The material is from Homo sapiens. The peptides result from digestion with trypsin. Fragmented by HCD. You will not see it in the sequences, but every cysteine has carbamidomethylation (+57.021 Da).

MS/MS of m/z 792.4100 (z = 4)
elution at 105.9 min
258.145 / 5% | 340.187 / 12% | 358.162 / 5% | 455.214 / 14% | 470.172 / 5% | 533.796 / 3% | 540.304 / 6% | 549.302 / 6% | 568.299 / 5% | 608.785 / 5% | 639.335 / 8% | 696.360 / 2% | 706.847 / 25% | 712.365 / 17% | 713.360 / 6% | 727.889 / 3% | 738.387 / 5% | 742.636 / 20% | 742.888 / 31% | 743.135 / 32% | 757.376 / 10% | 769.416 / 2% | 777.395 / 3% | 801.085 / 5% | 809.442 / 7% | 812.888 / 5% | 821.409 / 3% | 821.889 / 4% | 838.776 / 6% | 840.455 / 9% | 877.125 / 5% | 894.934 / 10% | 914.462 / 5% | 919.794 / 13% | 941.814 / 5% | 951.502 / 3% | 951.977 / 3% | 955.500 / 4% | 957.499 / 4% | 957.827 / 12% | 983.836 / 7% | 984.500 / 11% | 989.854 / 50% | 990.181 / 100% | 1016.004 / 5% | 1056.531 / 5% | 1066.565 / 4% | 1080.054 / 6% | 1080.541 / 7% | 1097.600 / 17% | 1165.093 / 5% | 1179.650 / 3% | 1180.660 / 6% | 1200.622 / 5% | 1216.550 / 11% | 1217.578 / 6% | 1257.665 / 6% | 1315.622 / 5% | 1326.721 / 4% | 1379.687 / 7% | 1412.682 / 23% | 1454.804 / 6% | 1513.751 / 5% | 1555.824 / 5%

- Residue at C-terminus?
  Lysine, K.

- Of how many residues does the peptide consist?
  Number of residues: 28.

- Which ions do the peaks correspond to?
  - y6, 712.365
- y7 +K, 840.455
- y8 +D, 955.500
- y9 +T, 1056.531
- y10 +C, 1216.550
- y10++, 608.785
- y11 +V, 1315.622
- y12 +P, 1412.682
- y12++, 706.847
- y13 +T, 1513.751
- y13++, 757.376
- y14++ +Q, 821.409
- y15++ +F, 894.934
- y17++ +EL, 1016.004
- y18++ +K, 1080.054
- y20++ +GL, 1165.093
- y21++ +A, 1200.622
- y24+++ +EDL, 919.794
- y25+++ +L, 957.499
- y26+++ +P, 989.854
- y26++++, 742.636
- y2-H2O, 258.145
- y14-NH3++, 812.888
- internal PLE, 340.187
- internal LED, 358.162
- internal PLED, 455.214
- internal PLEDL, 568.299
- internal PLEDLA, 639.335
- y26++++ 13C, 742.888
- y26++++ 13C2, 743.135
- y25+++ 13C, 957.827
- y26+++ 13C, 990.181

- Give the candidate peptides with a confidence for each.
    AQPLEDLAGLKELFQTPVCTDKPTTHEK (99%)